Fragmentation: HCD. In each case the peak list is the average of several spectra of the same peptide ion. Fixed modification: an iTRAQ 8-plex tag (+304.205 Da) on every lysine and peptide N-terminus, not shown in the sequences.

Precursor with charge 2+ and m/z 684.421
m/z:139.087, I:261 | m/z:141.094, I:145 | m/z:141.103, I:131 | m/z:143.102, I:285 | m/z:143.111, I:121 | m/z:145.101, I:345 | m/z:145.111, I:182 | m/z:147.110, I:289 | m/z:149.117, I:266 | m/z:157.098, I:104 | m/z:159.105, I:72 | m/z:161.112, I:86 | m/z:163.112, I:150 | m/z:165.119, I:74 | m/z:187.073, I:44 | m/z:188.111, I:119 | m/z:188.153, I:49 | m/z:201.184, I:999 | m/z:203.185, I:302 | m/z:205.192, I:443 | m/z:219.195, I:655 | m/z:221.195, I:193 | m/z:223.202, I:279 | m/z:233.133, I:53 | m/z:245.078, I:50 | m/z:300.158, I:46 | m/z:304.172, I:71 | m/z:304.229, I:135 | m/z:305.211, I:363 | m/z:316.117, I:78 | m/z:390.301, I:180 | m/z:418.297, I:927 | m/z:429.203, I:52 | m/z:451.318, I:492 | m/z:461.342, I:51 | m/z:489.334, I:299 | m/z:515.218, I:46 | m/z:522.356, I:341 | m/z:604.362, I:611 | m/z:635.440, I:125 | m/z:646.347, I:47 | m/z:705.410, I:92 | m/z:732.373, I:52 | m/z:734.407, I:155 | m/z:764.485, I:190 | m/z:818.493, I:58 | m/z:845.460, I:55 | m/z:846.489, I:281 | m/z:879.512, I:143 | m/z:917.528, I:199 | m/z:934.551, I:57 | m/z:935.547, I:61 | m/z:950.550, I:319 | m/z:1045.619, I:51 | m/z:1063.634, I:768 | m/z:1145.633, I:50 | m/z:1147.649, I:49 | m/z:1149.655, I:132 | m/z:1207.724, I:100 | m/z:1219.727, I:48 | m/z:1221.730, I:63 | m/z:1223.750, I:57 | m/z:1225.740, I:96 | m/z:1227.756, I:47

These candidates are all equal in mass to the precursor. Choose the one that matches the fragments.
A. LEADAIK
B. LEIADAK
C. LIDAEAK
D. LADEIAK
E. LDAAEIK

Option D: LADEIAK.

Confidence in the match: 99%
Explained peaks: {"b1": 418.297, "b3": 604.362, "y1": 451.318, "cleaved tag": 305.211, "y2": 522.356, "y6": 950.550, "b2": 489.334, "b5": 846.489, "b6": 917.528, "y4": 764.485, "a1": 390.301, "y5": 879.512, "y3": 635.440, "ADE internal": 316.117, "a5": 818.493, "ADEI internal": 429.203, "a2": 461.342}